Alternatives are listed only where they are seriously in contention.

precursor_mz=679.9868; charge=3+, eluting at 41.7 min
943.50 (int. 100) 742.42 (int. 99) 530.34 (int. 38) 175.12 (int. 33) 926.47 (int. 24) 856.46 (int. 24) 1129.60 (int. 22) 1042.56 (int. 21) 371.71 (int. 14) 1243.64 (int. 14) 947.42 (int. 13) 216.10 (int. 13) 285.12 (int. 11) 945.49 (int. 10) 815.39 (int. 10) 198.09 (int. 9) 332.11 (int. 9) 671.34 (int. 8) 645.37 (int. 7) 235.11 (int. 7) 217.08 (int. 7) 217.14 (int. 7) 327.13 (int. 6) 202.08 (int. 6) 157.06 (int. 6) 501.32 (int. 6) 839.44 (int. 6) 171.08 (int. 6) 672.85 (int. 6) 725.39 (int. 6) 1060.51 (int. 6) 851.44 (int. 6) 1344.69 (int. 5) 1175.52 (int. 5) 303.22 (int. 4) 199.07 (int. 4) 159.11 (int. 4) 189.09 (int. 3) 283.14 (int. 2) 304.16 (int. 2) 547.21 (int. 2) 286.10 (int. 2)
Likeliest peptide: AGSSEDFTNSVSNPDNIKR
Probability: 0.99
Alternative assignments: n/a
Modified residues: none | Formula: C83H132N26O34 | Share of listed intensity explained: 83% | Neutral mass: 2036.939 Da | Residues whose order the peaks leave open: A1-S3, S4-F7, N16-I17
Marked peaks: y1 (175.12), int SE-CO (189.09), b3-H2O (198.09), int SE-H2O (199.07), int NS (202.08), b3 (216.10), int SE (217.08), b4-H2O (285.12), y2 (303.22), int NPD (327.13), int SED (332.11), y6++ (371.71), y4 (530.34), y5 (645.37), y12++ (672.85), y6-NH3 (725.39), y6 (742.42), y7-NH3 (839.44), y7 (856.46), y8-NH3 (926.47), y8 (943.50), y9 (1042.56), y10 (1129.60), y11 (1243.64), y12 (1344.69)

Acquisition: The material is from Arabidopsis thaliana. Experimental condition: strain: Col-0; material: roots; treatment: naphthyl acetic acid; dose: 5 µM; time: 3 days after treatment (17 days growth); medium: 0.3x Murashige and Skoog, 1% sucrose, liquid; extract: anti-GFP co-immunoprecipitation of crosslinked microsomes. Enzyme used for proteolysis: trypsin. Run on Q Exactive.